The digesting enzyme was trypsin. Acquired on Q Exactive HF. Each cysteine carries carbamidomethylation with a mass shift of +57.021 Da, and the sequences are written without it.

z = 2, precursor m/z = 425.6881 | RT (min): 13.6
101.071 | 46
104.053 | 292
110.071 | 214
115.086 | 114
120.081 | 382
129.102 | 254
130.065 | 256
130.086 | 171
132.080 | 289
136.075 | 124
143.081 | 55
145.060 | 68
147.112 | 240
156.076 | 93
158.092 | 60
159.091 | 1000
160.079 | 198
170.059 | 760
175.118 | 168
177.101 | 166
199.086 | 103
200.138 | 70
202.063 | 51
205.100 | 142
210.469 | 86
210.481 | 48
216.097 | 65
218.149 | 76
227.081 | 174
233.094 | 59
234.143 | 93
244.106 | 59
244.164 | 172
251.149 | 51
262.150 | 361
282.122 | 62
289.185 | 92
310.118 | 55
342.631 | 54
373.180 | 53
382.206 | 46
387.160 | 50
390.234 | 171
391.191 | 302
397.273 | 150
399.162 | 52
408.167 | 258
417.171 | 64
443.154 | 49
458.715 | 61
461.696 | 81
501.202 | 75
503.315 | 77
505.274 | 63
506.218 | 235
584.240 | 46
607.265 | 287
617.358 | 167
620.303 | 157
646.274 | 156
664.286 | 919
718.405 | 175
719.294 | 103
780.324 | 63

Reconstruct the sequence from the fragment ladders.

Neutral precursor mass: 849.362 Da, from m/z 425.6881 at charge 2+.

Take water plus a proton (19.018) as the start and read the y series from the C-terminus:
y1 175.118: +156.100 = R
y2 262.150: +87.032 = S
y3 391.191: +129.041 = E
y4 506.218: +115.027 = D
y5 607.265: +101.047 = T
y6 664.286: +57.021 = G
Intact peptide (MH+) less the final y ion: 186.08 = W

Spectrum assigned to WGTDESR (calc. 849.362 Da).

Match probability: 99%
Ions assigned: 158.09 [y1-17], 159.09 [immonium W], 175.12 [y1], 244.11 [b2], 262.15 [y2], 373.18 [y3-18], 391.19 [y3], 417.17 [prec-17(2+)], 506.22 [y4], 607.27 [y5], 646.27 [y6-18], 664.29 [y6]